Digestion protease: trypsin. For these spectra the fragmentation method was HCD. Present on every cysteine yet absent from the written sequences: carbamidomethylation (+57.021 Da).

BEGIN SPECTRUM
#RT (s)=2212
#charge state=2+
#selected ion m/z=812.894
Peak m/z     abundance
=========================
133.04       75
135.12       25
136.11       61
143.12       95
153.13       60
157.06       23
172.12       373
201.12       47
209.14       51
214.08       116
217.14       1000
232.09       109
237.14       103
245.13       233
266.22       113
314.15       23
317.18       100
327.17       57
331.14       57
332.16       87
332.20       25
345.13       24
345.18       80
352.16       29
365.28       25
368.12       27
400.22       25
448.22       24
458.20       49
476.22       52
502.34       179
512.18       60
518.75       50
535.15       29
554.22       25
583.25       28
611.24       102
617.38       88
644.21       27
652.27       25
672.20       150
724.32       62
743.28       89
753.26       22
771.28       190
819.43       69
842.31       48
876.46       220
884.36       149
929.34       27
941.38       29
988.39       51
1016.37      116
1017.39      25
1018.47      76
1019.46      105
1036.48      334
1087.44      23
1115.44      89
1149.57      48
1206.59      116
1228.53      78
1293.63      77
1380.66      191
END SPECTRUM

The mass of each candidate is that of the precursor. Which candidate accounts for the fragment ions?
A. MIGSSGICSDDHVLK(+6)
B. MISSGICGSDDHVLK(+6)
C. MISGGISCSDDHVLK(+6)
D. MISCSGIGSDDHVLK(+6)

Result: B, MISSGICGSDDHVLK(+6). For the b and y ions, the match counts are 10 for A, 16 for B, 10 for C and 11 for D.

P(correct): 99%
Annotated peaks: y1 = 153.13, y2 = 266.22, y3 = 365.28, y4 = 502.34, y5 = 617.38, y7 = 819.43, y8 = 876.46, y9 = 1036.48, y9^2 = 518.75, y10 = 1149.57, y11 = 1206.59, y12 = 1293.63, y13 = 1380.66, b2 = 245.13, b3 = 332.16, b5 = 476.22, y1-H2O = 135.12, y1-NH3 = 136.11, y9-H2O = 1018.47, y9-NH3 = 1019.46, b3-H2O = 314.15, b5-H2O = 458.20, a2 = 217.14, a5 = 448.22, internal IS = 201.12, internal HV-CO = 209.14, internal SSG-H2O = 214.08, internal SSG = 232.09, internal HV = 237.14, internal GIC = 331.14, internal ISSG = 345.18, internal DHV = 352.16, internal DDH = 368.12, imm(C(cam)) = 133.04